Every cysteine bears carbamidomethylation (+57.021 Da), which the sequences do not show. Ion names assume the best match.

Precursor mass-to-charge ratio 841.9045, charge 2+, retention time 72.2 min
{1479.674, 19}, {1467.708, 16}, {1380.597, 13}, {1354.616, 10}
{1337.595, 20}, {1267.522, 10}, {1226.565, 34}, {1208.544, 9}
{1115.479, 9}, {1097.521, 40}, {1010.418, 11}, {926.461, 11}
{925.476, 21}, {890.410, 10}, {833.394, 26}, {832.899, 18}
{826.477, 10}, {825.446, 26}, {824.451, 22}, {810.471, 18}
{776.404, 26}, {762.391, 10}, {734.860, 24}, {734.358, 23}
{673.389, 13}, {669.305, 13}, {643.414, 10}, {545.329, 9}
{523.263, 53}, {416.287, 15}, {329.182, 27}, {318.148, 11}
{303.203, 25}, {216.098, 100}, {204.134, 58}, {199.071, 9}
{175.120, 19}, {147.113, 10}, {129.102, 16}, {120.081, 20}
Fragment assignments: 147.113 y1 +K, 204.134 y2 +G, 303.203 y3 +V, 416.287 y4 +L, 545.329 y5 +E, 673.389 y6 +Q, 925.476 y8 +N[+0.9840]H, 1097.521 y10 +GD, 1226.565 y11 +E, 1354.616 y12 +Q, 1467.708 y13 +L, 734.358 y13²⁺, 216.098 b2 +SQ, 329.182 b3 +L, 1010.418 b9, 1267.522 b11 +QE, 1380.597 b12 +L, 1479.674 b13 +V, 129.102 y1-H2O, 1208.544 y11-H2O, 1337.595 y12-NH3, 669.305 y12-NH3²⁺, 199.071 b2-NH3, 832.899 precursor-H2O²⁺, 833.394 precursor-NH3²⁺, 734.860 y13²⁺+i
Top candidate: SQLQEGDN[+0.9840]HQELVGK
Match confidence: 95%
Also possible: n/a
PTMs: deamidation on N8
Theoretical neutral mass: 1681.7907 Da
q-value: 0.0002
Observed mass: 1681.794 Da

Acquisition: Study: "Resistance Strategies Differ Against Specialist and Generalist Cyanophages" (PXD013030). Experimental condition: organism: Synechococcus; treatment: cyanophage infection. The protein sample was treated with trypsin for digestion. Mass spectrometer: Q Exactive. Fragmentation method: HCD.